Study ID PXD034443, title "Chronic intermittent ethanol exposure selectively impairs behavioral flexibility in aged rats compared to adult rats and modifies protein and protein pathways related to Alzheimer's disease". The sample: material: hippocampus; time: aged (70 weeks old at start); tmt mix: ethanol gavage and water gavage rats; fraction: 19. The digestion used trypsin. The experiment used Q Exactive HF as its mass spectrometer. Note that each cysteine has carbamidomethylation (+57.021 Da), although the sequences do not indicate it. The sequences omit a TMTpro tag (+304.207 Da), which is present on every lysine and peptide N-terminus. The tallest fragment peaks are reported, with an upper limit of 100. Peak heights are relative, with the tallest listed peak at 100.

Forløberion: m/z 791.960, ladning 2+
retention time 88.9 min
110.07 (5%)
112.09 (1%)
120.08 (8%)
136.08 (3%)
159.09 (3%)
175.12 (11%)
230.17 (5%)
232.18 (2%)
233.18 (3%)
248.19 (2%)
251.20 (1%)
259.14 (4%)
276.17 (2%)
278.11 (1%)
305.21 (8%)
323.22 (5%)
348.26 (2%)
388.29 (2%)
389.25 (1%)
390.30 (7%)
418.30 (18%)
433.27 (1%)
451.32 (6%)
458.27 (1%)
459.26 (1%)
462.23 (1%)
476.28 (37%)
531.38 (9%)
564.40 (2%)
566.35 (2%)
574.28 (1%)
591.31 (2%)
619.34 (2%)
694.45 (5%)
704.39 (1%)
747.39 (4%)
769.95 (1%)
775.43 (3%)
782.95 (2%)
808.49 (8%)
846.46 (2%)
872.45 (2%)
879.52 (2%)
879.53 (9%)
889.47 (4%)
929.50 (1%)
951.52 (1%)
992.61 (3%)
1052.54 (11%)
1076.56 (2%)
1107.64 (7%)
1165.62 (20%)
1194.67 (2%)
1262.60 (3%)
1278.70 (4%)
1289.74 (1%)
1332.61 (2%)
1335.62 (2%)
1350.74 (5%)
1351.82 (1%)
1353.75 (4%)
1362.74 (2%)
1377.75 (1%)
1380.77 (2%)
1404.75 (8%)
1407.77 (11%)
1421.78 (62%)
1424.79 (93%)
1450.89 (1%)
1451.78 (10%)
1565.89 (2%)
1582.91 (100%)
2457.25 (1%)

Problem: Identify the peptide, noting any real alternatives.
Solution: IIYNAIDSLTR (prob. 99%)

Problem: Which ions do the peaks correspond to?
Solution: y1 +R = 175.12; y2 +T = 276.17; y3 +L = 389.25; y4 +S = 476.28; y5 +D = 591.31; y6 +I = 704.39; y7 +A = 775.43; y8 +N = 889.47; y9 +Y = 1052.54; y10 +I = 1165.62; b1 +I = 418.30; b2 +I = 531.38; b3 +Y = 694.45; b4 +N = 808.49; b5 +A = 879.53; b6 +I = 992.61; b7 +D = 1107.64; b8 +S = 1194.67; y2-NH3 = 259.14; y4-H2O = 458.27; y4-NH3 = 459.26; y5-NH3 = 574.28; y8-NH3 = 872.45; b9-H2O = 1289.74; a1 = 390.30; parent-H2O²⁺ = 782.95; parent = 1582.91; internal IYNA = 462.23; immonium R-NH3 = 112.09; immonium Y = 136.08; tag ion = 305.21

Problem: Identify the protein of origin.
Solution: Guanine nucleotide-binding protein G(z) subunit alpha (Gnaz, P19627), residues 73 to 83.

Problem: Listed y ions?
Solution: y1, y2, y3, y4, y5, y6, y7, y8, y9 and y10.

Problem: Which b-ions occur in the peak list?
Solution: b1, b2, b3, b4, b5, b6, b7 and b8.

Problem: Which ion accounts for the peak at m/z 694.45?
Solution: m/z 694.45: b3, the first 3 residues (IIY), charge 1+.